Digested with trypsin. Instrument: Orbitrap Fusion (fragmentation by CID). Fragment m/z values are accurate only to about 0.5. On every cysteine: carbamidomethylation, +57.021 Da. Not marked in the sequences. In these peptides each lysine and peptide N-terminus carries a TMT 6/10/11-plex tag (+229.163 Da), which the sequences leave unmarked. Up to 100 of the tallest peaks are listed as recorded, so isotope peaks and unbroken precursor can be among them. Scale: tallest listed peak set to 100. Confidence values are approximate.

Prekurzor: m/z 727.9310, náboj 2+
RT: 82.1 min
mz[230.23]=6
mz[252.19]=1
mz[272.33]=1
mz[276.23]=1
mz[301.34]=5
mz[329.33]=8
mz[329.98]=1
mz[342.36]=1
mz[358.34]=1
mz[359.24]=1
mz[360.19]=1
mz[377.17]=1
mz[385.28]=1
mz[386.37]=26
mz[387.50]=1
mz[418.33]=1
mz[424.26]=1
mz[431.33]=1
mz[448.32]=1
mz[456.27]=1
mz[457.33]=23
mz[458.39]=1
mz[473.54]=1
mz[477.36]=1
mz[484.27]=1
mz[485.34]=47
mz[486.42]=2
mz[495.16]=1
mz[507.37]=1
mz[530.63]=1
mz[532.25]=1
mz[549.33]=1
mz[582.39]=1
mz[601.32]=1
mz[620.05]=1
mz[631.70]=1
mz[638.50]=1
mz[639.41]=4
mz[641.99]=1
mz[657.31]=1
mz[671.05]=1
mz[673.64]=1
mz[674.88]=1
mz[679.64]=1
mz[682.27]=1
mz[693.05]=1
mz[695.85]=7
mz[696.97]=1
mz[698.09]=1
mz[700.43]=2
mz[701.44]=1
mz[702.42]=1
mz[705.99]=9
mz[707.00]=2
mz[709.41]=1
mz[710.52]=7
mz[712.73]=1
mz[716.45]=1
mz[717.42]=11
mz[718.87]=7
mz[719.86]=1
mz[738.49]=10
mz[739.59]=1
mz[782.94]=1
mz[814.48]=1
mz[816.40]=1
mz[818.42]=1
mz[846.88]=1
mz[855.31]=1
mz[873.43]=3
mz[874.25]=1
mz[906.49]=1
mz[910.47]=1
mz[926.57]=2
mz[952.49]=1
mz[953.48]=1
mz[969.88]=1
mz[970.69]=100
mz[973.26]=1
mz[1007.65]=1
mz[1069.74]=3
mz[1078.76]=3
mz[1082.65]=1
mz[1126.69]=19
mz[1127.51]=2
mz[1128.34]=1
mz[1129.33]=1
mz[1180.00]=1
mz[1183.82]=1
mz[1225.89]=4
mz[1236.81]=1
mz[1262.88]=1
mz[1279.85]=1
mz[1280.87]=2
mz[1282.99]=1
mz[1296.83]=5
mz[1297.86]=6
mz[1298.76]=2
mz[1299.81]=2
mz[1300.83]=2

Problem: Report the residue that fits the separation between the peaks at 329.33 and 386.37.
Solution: Gap: 57.04 | Match: glycine (G) | Residue mass: 57.02

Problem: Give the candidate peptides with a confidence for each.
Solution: VGVPGVPATATTR, probability 0.99

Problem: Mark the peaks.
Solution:
717.42  y(7)
873.43  y(9)
970.69  y(10)
1069.74  y(11)
1126.69  y(12)
329.33  b(1)
386.37  b(2)
485.34  b(3)
639.41  b(5)
738.49  b(6)
1078.76  b(10)
700.43  y(7)-NH3
301.34  a(1)
457.33  a(3)
710.52  a(6)
718.87  precursor-H2O++
387.50  b(2) isotope
486.42  b(3) isotope
701.44  y(7)-NH3 isotope
739.59  b(6) isotope
874.25  y(9) isotope
1127.51  y(12) isotope

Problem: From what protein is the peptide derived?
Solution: Kinesin-like protein (PAPYR_725, A0ABQ8UVW2), residues 189 to 201.